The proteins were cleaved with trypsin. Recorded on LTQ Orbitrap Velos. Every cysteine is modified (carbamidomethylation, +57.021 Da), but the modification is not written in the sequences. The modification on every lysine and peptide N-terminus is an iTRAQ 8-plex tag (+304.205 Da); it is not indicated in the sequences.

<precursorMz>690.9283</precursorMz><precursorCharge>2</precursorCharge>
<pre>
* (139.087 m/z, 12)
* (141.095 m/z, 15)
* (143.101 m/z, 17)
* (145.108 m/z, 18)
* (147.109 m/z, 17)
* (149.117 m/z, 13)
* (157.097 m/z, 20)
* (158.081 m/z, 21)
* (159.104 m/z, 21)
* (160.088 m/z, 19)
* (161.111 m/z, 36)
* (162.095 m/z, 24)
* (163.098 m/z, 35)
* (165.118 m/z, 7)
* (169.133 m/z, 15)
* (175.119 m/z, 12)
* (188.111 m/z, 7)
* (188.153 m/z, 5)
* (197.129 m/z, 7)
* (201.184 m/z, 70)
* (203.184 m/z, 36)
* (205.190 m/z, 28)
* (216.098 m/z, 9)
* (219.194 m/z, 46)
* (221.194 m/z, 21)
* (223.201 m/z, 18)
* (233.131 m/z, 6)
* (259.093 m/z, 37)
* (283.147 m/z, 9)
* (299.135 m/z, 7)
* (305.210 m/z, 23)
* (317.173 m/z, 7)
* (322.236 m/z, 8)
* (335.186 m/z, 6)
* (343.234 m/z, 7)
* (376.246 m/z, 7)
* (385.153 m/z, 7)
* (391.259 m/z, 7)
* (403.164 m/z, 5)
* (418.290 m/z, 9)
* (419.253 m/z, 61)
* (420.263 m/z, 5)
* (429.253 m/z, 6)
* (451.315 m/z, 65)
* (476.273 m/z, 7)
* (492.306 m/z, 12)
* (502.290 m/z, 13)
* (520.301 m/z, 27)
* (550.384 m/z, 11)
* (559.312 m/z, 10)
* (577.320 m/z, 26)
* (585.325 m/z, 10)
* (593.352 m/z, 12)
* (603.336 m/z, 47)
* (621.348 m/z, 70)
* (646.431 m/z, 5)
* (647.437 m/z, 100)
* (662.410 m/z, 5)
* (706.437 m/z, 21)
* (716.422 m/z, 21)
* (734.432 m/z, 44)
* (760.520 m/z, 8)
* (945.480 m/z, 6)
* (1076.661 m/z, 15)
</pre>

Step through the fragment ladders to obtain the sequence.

The precursor ion at m/z 690.9283 carries charge 2+, so its neutral mass is 1379.842 Da.

y ladder as read from the C-terminus, with water plus a proton (19.018) as the base:
y1 451.315: +432.297 = K(+304.21)
y2 550.384: +99.069 = V
y3 647.437: +97.053 = P
y4 760.520: +113.083 = L/I
Gap from the last y ion to MH+: 620.33 = maybe C(+57.02) + R, after taking off the terminal +304.21; order not shown

In the b series, reading runs from the N-terminus and begins at a proton (1.007):
b1 419.253: +418.246 = N with the terminal +304.21
b2 520.301: +101.048 = T
b3 621.348: +101.047 = T
b4 734.432: +113.084 = L/I
Between the last b ion and the whole peptide (MH+ - H2O): 628.41 = an unread stretch

The peptide NTTIPVK is the match, with a theoretical mass of 1379.860 Da. Telling L from I takes more than these masses.

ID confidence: highly likely
Ions assigned:
* 305.210 = intact tag
* 391.259 = a1
* 419.253 = b1
* 451.315 = y1
* 492.306 = a2
* 502.290 = b2-18
* 520.301 = b2
* 550.384 = y2
* 593.352 = a3
* 603.336 = b3-18
* 621.348 = b3
* 647.437 = y3
* 706.437 = a4
* 716.422 = b4-18
* 734.432 = b4
* 760.520 = y4